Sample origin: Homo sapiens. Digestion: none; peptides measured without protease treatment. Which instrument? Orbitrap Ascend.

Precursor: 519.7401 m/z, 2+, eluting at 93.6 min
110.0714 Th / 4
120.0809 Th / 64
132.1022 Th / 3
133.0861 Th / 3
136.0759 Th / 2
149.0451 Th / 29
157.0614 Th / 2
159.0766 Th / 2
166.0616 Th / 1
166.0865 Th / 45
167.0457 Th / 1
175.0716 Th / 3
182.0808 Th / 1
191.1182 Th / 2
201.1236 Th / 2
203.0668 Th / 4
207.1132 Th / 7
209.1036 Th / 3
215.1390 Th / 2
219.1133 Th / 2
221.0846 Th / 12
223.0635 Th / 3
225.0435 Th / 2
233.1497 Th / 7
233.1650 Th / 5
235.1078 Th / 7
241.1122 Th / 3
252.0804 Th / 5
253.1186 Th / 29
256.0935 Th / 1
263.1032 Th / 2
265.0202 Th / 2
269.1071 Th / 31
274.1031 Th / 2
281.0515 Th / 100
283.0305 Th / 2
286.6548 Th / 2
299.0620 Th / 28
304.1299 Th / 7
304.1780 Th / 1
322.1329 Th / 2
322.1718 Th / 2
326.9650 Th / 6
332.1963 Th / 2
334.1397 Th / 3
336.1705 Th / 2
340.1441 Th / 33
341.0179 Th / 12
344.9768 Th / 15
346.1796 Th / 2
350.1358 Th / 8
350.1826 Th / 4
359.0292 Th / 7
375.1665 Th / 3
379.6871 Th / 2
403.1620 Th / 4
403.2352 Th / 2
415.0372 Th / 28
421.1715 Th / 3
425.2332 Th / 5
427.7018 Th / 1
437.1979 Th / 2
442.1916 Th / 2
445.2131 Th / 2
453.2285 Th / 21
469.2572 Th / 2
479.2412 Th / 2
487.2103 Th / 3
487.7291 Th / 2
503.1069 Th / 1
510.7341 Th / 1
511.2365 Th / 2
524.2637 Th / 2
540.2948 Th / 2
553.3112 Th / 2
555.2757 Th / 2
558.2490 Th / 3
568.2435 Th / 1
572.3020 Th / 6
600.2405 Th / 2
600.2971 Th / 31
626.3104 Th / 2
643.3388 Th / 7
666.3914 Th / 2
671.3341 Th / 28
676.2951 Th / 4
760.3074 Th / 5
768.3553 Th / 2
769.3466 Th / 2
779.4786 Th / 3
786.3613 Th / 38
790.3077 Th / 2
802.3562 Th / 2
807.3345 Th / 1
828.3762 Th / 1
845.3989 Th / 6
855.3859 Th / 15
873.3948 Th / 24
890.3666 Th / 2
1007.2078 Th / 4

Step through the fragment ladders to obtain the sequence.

The precursor at m/z 519.7401, charge 2+, has a neutral mass of 1037.466 Da.

b series, reading in from the N-terminus, initial value a proton (1.007):
b2 269.1071: +268.0998 = possibly H + M
b3 340.1441: +71.0370 = A
b4 453.2285: +113.0844 = L/I
b5 600.2971: +147.0686 = F
b6 671.3341: +71.0370 = A
b7 786.3613: +115.0272 = D
b8 873.3948: +87.0335 = S
Gap between the last b ion and the whole peptide (MH+, less water): 147.07 = F

The steps fix [gap 268.0998]ALFADSF, where a mass stands for residues that they leave open. L is written for L/I.

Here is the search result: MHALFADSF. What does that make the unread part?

268.0998 Da is MH, whose residues add up to 268.099.
Total: 1037.464 Da calculated, 1037.466 Da from the precursor.

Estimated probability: 0.99
Matched peaks: 110.07 H immonium, 120.08 F immonium, 166.09 y_1, 175.07 int(DS-CO), 191.12 int(FA-CO), 203.07 int(DS), 209.10 int(HA), 219.11 int(FA), 235.11 y_2-H2O, 241.11 a_2, 253.12 y_2, 256.09 int(ADS-H2O), 269.11 b_2, 274.10 int(ADS), 322.13 b_3-H2O, 332.20 int(ALF), 334.14 int(FAD), 336.17 b_6++, 340.14 b_3, 350.14 y_3-H2O, 403.24 int(ALFA), 421.17 y_4-H2O, 425.23 a_4, 437.20 b_8++, 445.21 y_8-H2O++, 453.23 b_4, 469.26 int(HALF), 510.73 parent-H2O++, 568.24 y_5-H2O, 572.30 a_5, 600.30 b_5, 643.34 a_6, 671.33 b_6, 768.36 b_7-H2O, 786.36 b_7, 845.40 a_8, 855.39 b_8-H2O, 873.39 b_8